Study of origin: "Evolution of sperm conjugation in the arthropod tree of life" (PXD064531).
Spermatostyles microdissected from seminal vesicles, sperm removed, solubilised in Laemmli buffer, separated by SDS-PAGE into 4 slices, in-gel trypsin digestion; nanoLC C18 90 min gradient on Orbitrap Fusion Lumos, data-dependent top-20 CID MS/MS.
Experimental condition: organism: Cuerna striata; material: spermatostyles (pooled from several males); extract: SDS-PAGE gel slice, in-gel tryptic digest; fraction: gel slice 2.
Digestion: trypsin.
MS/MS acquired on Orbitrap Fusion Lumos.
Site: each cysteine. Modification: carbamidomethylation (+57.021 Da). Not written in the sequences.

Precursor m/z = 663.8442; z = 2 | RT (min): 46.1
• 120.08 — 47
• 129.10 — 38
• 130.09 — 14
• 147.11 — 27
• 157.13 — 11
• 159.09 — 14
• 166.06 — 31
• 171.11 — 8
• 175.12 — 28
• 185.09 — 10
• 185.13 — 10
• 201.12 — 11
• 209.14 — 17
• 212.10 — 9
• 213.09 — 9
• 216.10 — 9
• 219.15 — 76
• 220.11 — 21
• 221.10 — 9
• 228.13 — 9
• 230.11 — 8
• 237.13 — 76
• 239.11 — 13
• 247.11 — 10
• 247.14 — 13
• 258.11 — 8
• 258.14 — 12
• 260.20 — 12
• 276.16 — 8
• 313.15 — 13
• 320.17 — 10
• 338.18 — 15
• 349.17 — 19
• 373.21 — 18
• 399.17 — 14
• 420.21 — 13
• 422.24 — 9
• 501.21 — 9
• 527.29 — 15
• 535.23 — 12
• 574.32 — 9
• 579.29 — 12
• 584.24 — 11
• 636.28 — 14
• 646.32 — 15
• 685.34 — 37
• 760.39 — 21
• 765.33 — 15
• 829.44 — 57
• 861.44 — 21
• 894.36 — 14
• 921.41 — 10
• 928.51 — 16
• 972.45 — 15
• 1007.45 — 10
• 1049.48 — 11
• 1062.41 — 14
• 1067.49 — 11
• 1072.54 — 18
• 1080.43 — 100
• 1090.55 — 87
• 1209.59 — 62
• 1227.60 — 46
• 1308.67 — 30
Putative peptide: VHTQTWGEQIK
Chance of being right: 99%
Not ruled out: none in contention
Molecular formula: C59H91N17O18
Theoretical neutral mass: 1325.6728 Da
Precursor mass error: +0.8 ppm
Cleavages seen: 8 of 10
Protein match: Calx-beta domain-containing protein (g.41837, A0A1B6FV99)
Residues: 354-364
Neutral mass: 1325.674 Da
Order not fixed by the main ion series: G7-Q9
Explained peaks:
• 120.08 — 47 (none)
• 129.10 — 38 (y1-H2O)
• 130.09 — 14 (y1-NH3)
• 147.11 — 27 (y1)
• 157.13 — 11 (none)
• 159.09 — 14 (W immonium)
• 166.06 — 31 (none)
• 171.11 — 8 (none)
• 175.12 — 28 (none)
• 185.09 — 10 (none)
• 185.13 — 10 (none)
• 201.12 — 11 (none)
• 209.14 — 17 (a2)
• 212.10 — 9 (none)
• 213.09 — 9 (none)
• 216.10 — 9 (none)
• 219.15 — 76 (none)
• 220.11 — 21 (none)
• 221.10 — 9 (none)
• 228.13 — 9 (none)
• 230.11 — 8 (none)
• 237.13 — 76 (b2)
• 239.11 — 13 (none)
• 247.11 — 10 (none)
• 247.14 — 13 (none)
• 258.11 — 8 (none)
• 258.14 — 12 (none)
• 260.20 — 12 (y2)
• 276.16 — 8 (none)
• 313.15 — 13 (none)
• 320.17 — 10 (b3-H2O)
• 338.18 — 15 (b3)
• 349.17 — 19 (none)
• 373.21 — 18 (none)
• 399.17 — 14 (none)
• 420.21 — 13 (none)
• 422.24 — 9 (none)
• 501.21 — 9 (WGEQ internal)
• 527.29 — 15 (none)
• 535.23 — 12 (none)
• 574.32 — 9 (y5)
• 579.29 — 12 (none)
• 584.24 — 11 (none)
• 636.28 — 14 (none)
• 646.32 — 15 (none)
• 685.34 — 37 (none)
• 760.39 — 21 (y6)
• 765.33 — 15 (none)
• 829.44 — 57 (none)
• 861.44 — 21 (y7)
• 894.36 — 14 (none)
• 921.41 — 10 (b8-H2O)
• 928.51 — 16 (none)
• 972.45 — 15 (none)
• 1007.45 — 10 (none)
• 1049.48 — 11 (b9-H2O)
• 1062.41 — 14 (none)
• 1067.49 — 11 (b9)
• 1072.54 — 18 (y9-H2O)
• 1080.43 — 100 (none)
• 1090.55 — 87 (y9)
• 1209.59 — 62 (y10-H2O)
• 1227.60 — 46 (y10)
• 1308.67 — 30 (none)